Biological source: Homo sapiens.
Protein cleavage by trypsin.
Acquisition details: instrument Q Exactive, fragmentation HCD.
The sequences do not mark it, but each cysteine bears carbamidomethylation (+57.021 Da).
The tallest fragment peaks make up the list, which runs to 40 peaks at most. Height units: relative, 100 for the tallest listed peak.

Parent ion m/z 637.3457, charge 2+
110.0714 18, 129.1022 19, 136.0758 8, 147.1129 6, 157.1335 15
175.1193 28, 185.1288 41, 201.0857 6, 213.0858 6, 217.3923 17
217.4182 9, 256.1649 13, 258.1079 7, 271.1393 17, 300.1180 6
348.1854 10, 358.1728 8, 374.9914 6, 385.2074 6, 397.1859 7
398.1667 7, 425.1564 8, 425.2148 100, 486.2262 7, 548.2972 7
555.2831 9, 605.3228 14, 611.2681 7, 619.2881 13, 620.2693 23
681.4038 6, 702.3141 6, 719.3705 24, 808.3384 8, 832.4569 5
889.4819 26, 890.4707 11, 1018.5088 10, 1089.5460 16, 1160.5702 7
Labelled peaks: 147.1129 y_1; 348.1854 y_4; 548.2972 y_6; 605.3228 y_7; 719.3705 y_8; 832.4569 y_9; 889.4819 y_10; 1018.5088 y_11; 1089.5460 y_12; 1160.5702 y_13; 185.1288 b_2; 256.1649 b_3; 385.2074 b_4; 129.1022 y_1-H2O; 157.1335 a_2; 258.1079 int(AEG)
First choice: IAAEGINGTVGGSK - high, 99%
PTMs: none
Monoisotopic mass: 1272.6674 Da
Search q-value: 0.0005
From protein: Thiosulfate sulfurtransferase/rhodanese-like domain-containing protein 2 (TSTD2, Q5T7W7)
Precursor neutral mass: 1272.677 Da